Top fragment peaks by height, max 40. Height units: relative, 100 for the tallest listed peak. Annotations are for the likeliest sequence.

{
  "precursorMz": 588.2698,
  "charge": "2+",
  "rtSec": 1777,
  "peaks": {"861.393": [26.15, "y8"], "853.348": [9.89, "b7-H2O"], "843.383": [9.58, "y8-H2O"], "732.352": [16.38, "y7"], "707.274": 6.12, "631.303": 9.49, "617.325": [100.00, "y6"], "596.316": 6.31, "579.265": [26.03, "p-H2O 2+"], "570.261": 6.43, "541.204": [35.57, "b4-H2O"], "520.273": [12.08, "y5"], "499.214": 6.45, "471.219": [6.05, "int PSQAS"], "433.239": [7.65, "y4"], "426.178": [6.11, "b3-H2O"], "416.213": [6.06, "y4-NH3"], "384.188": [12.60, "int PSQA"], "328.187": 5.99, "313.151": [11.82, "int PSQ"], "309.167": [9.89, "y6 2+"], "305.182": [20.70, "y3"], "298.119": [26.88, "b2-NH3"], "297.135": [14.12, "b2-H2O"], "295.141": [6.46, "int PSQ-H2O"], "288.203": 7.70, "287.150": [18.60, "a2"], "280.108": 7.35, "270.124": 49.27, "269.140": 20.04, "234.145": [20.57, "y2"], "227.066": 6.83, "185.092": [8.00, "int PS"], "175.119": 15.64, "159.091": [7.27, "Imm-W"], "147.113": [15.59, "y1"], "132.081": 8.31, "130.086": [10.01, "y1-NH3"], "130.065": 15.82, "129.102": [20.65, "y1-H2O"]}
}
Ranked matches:
1. QWEDPSQASK 99%
PTMs: none; Molecular formula: C50H74N14O19; Share of listed intensity explained: 73%; Protein match: T-cell surface glycoprotein CD5 (CD5, P06127); Residues: 70-79; Organism: Homo sapiens; Order not fixed by the main ion series: Q1-W2

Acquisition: Species: Homo sapiens. Sample conditions: clinical group: histologically normal; time: adult; material: natural killer cells; extract: SDS-PAGE gel protein fractionation; method: gel fractionation, LTQ Orbitrap Elite; fraction: 12. Digestion was done with trypsin. Note that fragmentation was by HCD.